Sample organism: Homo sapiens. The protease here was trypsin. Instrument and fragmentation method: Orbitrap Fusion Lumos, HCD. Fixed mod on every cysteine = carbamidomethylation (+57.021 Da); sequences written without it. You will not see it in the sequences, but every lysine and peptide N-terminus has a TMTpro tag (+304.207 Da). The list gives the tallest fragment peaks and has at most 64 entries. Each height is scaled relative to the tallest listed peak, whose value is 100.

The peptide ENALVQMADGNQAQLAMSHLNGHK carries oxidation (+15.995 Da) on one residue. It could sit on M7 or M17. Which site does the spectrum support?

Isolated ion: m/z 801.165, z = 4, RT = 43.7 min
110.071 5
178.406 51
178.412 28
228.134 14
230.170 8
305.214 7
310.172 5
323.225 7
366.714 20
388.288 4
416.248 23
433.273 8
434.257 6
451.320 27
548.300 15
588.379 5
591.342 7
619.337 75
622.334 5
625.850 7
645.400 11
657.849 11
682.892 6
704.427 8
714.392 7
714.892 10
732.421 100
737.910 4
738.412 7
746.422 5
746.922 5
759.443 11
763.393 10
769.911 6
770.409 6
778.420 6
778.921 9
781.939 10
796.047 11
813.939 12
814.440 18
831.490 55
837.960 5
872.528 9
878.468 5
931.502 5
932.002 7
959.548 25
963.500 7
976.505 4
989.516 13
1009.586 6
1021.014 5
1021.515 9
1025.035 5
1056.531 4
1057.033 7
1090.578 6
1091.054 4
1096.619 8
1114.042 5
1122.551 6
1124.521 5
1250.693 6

The residue carrying it is M17: ENALVQMADGNQAQLAM(ox)SHLNGHK. y9(2+) at 657.849, y12(2+) at 813.939 and y15(2+) at 963.500 can be matched with the modification on M17, but not with it on M7.

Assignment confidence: very high
Peak assignments: Imm-H (110.07), internal VQ (228.13), intact tag (305.21), b1 (434.26), y1 (451.32), b2 (548.30), y2 (588.38), a3 (591.34), b3 (619.34), y8(2+) (622.33), y9-CH4SO(2+) (625.85), y3 (645.40), y9(2+) (657.85), a4 (704.43), y10(2+) (714.39), y10(2+)+i (714.89), b4 (732.42), y11-CH4SO(2+) (746.42), y11-CH4SO(2+)+i (746.92), y4 (759.44), y11-NH3(2+) (769.91), y11-NH3(2+)+i (770.41), y11(2+) (778.42), y11(2+)+i (778.92), y12-CH4SO(2+) (781.94), y12(2+) (813.94), y12(2+)+i (814.44), b5 (831.49), y5 (872.53), y15-CH4SO(2+) (931.50), y15-CH4SO(2+)+i (932.00), b6 (959.55), y15(2+) (963.50), y6 (1009.59), y16(2+) (1021.01), y16(2+)+i (1021.52), y17(2+) (1056.53), y17(2+)+i (1057.03), y7 (1096.62), y9-CH4SO (1250.69)